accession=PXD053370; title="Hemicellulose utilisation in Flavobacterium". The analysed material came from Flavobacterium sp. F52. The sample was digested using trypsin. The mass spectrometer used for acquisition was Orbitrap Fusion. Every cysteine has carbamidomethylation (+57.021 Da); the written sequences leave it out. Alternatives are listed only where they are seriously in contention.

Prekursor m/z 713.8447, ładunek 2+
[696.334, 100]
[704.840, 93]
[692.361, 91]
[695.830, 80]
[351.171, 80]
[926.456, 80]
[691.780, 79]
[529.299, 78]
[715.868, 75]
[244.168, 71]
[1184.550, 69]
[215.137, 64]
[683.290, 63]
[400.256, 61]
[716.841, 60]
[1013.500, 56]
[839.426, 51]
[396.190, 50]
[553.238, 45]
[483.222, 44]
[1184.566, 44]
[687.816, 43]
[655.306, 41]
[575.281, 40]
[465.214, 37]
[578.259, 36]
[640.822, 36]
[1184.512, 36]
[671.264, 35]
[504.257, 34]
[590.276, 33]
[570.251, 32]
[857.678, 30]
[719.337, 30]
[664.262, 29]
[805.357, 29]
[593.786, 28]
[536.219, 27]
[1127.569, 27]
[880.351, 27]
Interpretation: ELGNSSFYEGVPK - 99%
Molecular formula: C64H95N15O22
Precursor error: -1.9 ppm
Matched intensity: 41%
Cleavages seen: 8 of 12
Neutral mass: 1425.675 Da
Fragment matches: 704.840 is prec-H2O++, 692.361 is y6, 926.456 is y8, 529.299 is y5, 244.168 is y2, 215.137 is a2, 400.256 is y4, 1013.500 is y9, 839.426 is y7, 396.190 is b4-H2O, 483.222 is b5-H2O, 1184.566 is y11, 640.822 is y12-NH3++, 570.251 is b6-H2O